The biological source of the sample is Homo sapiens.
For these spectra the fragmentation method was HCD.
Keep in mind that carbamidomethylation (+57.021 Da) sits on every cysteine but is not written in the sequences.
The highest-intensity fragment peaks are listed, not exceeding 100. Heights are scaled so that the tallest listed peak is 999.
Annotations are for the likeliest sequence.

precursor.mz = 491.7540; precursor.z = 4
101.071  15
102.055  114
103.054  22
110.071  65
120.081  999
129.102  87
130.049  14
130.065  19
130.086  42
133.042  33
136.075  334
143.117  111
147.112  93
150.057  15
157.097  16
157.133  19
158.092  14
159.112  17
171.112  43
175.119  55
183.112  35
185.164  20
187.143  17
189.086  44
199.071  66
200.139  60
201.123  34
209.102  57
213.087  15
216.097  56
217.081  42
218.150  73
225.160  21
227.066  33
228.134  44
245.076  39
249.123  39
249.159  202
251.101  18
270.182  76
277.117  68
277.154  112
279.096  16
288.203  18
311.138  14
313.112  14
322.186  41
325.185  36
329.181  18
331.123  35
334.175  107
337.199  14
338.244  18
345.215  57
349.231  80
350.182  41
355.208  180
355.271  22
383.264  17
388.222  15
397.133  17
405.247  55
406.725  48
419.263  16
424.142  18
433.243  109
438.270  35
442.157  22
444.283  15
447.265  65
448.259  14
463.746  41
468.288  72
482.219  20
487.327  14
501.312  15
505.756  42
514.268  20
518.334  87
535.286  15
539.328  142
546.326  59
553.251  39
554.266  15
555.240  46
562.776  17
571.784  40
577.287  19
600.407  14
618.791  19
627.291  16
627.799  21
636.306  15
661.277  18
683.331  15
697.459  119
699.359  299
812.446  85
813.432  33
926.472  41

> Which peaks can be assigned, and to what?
{"immonium F": 120.08, "immonium Y": 136.08, "y6": 699.36, "a2": 249.16, "y3": 355.21, "y5": 539.33, "immonium E": 102.06, "b2": 277.15, "internal-GL-CO": 143.12, "b4": 433.24, "y1": 147.11, "a5": 518.33, "y1-H2O": 129.10, "y7": 812.45, "internal-LVG": 270.18, "y2": 218.15, "y4": 468.29, "internal-FE": 277.12, "internal-DT-H2O": 199.07, "immonium H": 110.07, "y2-H2O": 200.14, "b5": 546.33, "internal-HA": 209.10, "internal-TN": 216.10, "a4": 405.25, "y7²⁺": 406.73, "internal-DT-CO": 189.09, "internal-NL": 228.13, "internal-GL": 171.11, "y1-NH3": 130.09, "y9-NH3²⁺": 505.76, "internal-DT": 217.08, "internal-AIH": 322.19, "y8²⁺": 463.75, "y6²⁺": 350.18, "y10²⁺": 571.78, "internal-FE-CO": 249.12, "internal-ED": 245.08, "internal-DTN": 331.12, "y2-NH3": 201.12, "immonium C(cam)": 133.04, "internal-ED-H2O": 227.07, "internal-CAIH": 482.22, "y9²⁺": 514.27, "internal-TNL": 329.18, "internal-LVGL": 383.26, "y10-H2O²⁺": 562.78, "internal-VG": 157.10, "y11-H2O²⁺": 627.29, "y11²⁺": 636.31, "internal-DTN-H2O": 313.11, "y3-H2O": 337.20}

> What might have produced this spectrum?
YLVGLFEDTNLCAIHAK (99%)

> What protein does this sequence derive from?
Histone H3.3 (H3-3A, P84243), residues 100 to 116; number of other genes with the same peptide: 3.

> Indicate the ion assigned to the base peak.
m/z 120.081 is due to immonium F, that is, the immonium ion of phenylalanine.